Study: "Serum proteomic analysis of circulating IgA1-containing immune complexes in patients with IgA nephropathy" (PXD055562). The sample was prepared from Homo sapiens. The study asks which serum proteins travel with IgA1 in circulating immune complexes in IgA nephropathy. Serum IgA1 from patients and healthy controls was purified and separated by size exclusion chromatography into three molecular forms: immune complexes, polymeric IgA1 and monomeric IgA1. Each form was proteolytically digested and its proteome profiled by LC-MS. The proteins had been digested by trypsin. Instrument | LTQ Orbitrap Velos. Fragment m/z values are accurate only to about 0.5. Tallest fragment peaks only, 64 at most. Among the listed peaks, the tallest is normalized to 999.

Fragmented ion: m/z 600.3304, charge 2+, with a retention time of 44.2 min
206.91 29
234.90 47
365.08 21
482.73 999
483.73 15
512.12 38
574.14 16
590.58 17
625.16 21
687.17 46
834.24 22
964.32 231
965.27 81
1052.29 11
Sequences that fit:
1) IFNSILM[Oxidation]FKA, 0.65
Peak labels: 365.08 (y3), 512.12 (y4), 625.16 (y5), 964.32 (b8-H2O), 965.27 (b8-H2O+i)